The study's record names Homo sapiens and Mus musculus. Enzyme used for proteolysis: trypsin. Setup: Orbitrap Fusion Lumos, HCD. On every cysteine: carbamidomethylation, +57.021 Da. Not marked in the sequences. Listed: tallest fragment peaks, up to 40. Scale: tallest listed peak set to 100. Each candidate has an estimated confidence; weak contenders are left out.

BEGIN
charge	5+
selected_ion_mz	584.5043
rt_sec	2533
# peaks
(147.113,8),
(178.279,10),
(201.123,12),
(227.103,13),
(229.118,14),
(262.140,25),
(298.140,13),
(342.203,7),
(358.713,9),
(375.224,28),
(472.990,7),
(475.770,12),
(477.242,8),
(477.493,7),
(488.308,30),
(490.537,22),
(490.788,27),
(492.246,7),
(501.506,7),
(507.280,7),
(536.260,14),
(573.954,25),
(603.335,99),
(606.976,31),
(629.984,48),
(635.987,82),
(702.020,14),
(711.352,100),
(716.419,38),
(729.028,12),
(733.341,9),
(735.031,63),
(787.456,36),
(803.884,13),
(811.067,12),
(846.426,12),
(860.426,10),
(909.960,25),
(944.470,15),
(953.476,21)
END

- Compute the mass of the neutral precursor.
  Subtract 1.00728 from the m/z and multiply the result by 5: 2917.485 Da.

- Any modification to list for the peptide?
  None.

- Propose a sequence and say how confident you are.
  RWENFIHSENRHLVSPEALDLLDK (confidence 99%)

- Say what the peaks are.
  y1 147.113; internal LD-CO 201.123; internal PE 227.103; internal LD 229.118; y2 262.140; internal PEA 298.140; internal LDL 342.203; y6^2 358.713; y3 375.224; y4 488.308; b7^2 492.246; y9^2 507.280; b12^3 536.260; b13^3 573.954; y5 603.335; b14^3 606.976; b15^3 635.987; b17^3 711.352; y6 716.419; b5 733.341; b18^3 735.031; y7 787.456; b12^2 803.884; b20^3 811.067; b6 846.426; b13^2 860.426; b14^2 909.960; b15-H2O^2 944.470; b15^2 953.476

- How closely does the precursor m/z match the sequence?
  The m/z should be 584.5040 in theory, so the error is +0.6 ppm.

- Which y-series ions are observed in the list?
  y1, y2, y3, y4, y5, y6, y7 and y9.

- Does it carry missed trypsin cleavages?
  2 found, after R1 and R11.